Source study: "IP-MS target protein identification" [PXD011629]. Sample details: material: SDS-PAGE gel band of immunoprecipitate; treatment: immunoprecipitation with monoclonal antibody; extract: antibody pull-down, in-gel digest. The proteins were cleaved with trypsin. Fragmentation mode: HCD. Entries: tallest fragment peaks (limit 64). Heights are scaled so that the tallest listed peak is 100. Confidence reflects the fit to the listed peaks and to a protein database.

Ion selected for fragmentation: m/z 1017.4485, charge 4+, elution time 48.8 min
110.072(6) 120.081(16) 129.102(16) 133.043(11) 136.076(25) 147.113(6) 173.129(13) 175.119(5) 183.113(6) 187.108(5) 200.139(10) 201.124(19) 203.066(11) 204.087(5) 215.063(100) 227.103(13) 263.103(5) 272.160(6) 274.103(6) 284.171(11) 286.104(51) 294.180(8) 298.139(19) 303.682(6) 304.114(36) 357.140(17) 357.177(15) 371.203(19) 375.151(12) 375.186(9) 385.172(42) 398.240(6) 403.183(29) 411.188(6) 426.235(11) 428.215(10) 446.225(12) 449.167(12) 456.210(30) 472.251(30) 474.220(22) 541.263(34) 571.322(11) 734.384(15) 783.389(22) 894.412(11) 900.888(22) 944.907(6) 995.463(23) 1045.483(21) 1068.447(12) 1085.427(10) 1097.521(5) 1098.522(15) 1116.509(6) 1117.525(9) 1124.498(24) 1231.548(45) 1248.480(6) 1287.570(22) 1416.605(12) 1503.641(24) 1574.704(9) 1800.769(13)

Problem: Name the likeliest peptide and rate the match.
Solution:
#1 SDTVAPGTGIDLEFDADVQTM[Oxidation]SPEASEYETC[Carbamidomethyl]YVTSHK 99%

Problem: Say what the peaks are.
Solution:
110.072: H immonium
120.081: F immonium
129.102: y1-H2O
133.043: C(cam) immonium
136.076: Y immonium
147.113: y1
173.129: int. TV-CO
183.113: int. TV-H2O
201.124: int. TV
203.066: b2
227.103: int. PE
263.103: int. FD
272.160: int. TVA
284.171: y2
286.104: b3-H2O
298.139: int. PEA
304.114: b3
371.203: y3
375.186: a4
385.172: b4-H2O
403.183: b4
426.235: int. PGTGI
446.225: a5
449.167: int. FDAD
456.210: b5-H2O
472.251: y4
474.220: b5
541.263: int. PGTGID
571.322: y5
734.384: y6
894.412: y7
900.888: y15 2+
995.463: y8
1068.447: y18 2+
1124.498: y9
1287.570: y10
1416.605: y11
1503.641: y12
1800.769: y15